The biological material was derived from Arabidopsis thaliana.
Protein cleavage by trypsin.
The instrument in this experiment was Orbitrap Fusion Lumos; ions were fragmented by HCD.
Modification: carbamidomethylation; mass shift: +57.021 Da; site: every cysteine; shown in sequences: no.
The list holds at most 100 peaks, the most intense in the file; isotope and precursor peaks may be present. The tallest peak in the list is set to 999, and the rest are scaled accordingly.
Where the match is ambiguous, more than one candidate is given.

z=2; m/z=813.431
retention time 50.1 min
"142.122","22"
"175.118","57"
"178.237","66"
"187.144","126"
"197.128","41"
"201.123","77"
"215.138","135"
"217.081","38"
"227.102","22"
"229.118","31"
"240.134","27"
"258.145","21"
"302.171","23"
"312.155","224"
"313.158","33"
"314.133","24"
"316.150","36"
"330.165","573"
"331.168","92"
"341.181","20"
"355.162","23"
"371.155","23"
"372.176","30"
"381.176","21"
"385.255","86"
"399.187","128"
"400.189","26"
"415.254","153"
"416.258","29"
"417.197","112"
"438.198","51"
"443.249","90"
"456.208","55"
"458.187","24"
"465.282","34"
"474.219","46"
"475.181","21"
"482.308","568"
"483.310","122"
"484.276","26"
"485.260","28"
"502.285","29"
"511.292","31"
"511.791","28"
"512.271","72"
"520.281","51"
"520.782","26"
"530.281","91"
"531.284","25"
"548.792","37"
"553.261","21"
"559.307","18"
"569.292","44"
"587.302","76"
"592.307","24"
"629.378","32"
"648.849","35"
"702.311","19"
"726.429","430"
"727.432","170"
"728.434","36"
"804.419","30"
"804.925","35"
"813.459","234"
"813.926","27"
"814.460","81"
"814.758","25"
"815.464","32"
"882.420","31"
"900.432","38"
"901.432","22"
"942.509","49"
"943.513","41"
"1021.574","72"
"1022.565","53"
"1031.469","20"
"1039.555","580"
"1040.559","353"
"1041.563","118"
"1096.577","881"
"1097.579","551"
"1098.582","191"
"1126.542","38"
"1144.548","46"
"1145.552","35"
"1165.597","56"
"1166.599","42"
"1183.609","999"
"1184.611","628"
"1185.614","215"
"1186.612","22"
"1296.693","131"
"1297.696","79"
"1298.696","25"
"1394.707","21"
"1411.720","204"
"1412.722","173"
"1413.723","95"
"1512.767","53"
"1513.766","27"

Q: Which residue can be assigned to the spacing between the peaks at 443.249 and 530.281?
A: With a residue mass of 87.032, serine (S) matches the gap of 87.032.

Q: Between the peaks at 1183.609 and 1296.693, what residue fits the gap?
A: Observed difference: 113.084. Matching residue: leucine or isoleucine (L/I). Residue mass: 113.084.

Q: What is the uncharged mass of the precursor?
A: In daltons, 1624.847, from (m/z − 1.00728) × 2.

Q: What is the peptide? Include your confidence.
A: ITDLSGPESPFPPLR
Reliability: very high, 99%

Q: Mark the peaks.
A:
175.118	y1+
385.255	y3+
482.308	y4+
629.378	y5+
726.429	y6+
942.509	y8+
1039.555	y9+
520.281	y9++
1096.577	y10+
548.792	y10++
1183.609	y11+
592.307	y11++
1296.693	y12+
648.849	y12++
1411.720	y13+
1512.767	y14+
215.138	b2+
330.165	b3+
443.249	b4+
530.281	b5+
587.302	b6+
900.432	b9+
1144.548	b11+
465.282	y4-NH3+
1165.597	y11-H2O+
197.128	b2-H2O+
312.155	b3-H2O+
512.271	b5-H2O+
569.292	b6-H2O+
882.420	b9-H2O+
1126.542	b11-H2O+
187.144	a2+
302.171	a3+
415.254	a4+
502.285	a5+
559.307	a6+
804.419	precursor-H2O++
201.123	internal-LS
217.081	internal-TD
227.102	internal-PE
229.118	internal-DL
240.134	internal-LSG-H2O
258.145	internal-LSG
314.133	internal-PES
316.150	internal-DLS
371.155	internal-SGPE
417.197	internal-TDLS
313.158	b3-H2O+ isotope
331.168	b3+ isotope
416.258	a4+ isotope
483.310	y4+ isotope
520.782	y9++ isotope
531.284	b5+ isotope
727.432	y6+ isotope
728.434	y6+ 2nd isotope
804.925	precursor-H2O++ isotope
901.432	b9+ isotope
943.513	y8+ isotope
1040.559	y9+ isotope
1041.563	y9+ 2nd isotope
1097.579	y10+ isotope
1098.582	y10+ 2nd isotope
1145.552	b11+ isotope
1166.599	y11-H2O+ isotope
1184.611	y11+ isotope
1185.614	y11+ 2nd isotope
1186.612	y11+ 3rd isotope
1297.696	y12+ isotope
1298.696	y12+ 2nd isotope
1412.722	y13+ isotope
1413.723	y13+ 2nd isotope
1513.766	y14+ isotope

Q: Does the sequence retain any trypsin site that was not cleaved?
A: There are none.

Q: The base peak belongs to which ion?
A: The m/z 1183.609 peak is y11+, meaning the last 11 residues (SGPESPFPPLR), charge 1+.

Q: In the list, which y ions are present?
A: y1, y3, y4, y5, y6, y8, y9, y10, y11, y12, y13 and y14.

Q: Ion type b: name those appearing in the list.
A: b2, b3, b4, b5, b6, b9 and b11.